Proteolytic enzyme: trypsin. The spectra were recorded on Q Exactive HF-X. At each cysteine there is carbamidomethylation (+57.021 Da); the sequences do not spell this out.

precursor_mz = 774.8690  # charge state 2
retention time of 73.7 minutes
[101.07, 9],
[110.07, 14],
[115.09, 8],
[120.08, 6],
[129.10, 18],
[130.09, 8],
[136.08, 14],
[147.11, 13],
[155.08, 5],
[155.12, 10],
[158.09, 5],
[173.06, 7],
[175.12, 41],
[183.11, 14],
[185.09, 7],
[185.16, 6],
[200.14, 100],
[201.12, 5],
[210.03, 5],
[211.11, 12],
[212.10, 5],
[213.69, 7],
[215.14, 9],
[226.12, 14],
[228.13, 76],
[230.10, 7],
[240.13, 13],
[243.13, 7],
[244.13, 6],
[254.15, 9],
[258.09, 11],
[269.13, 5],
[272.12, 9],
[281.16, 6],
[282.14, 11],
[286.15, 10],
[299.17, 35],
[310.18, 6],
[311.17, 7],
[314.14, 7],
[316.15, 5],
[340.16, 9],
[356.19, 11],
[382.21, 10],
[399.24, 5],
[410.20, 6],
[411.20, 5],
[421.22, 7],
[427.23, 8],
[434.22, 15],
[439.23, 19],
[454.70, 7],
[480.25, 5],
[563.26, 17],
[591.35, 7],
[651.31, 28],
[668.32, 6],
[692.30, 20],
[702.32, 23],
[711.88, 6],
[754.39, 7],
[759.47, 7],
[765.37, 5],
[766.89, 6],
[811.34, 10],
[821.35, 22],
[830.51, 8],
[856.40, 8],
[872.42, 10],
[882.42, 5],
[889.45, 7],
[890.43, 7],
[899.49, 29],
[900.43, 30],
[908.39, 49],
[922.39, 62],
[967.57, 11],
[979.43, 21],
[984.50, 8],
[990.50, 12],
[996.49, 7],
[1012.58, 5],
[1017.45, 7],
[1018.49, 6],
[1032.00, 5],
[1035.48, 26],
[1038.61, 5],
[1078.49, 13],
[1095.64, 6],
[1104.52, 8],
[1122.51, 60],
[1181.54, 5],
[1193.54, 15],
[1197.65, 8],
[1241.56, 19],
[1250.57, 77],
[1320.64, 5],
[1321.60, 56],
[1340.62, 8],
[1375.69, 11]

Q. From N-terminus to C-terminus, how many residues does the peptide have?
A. 14 amino acid residues.

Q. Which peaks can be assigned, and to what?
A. a2 (200.14); y11 (1250.57); b2 (228.13); y7 (922.39); y9 (1122.51); y12 (1321.60); y1 (175.12); b3 (299.17); y8 (1035.48); y6 (821.35); y5 (692.30); y4 (563.26); y10 (1193.54); y3 (434.22); int SL-H2O (183.11); b2-NH3 (211.11); b3-NH3 (282.14); b4 (356.19); y2-NH3 (286.15); int LT (215.14); immonium Q (101.07); b5 (427.23); b3-H2O (281.16); b5-NH3 (410.20); y1-NH3 (158.09); int SL (201.12); a5 (399.24)

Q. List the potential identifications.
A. NLAGASLTEEEMQR
Confidence: high

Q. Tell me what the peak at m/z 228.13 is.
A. m/z 228.13 corresponds to b2, i.e. the first 2 residues (NL), charge 1+.

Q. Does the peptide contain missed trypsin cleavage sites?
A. There are none.

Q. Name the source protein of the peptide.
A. Uncharacterized protein (DPMN_013346, A0A9D4N446, Dreissena polymorpha), residues 8 to 21.

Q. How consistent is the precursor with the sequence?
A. Calculation gives m/z 774.8698, hence an error of -1.0 ppm.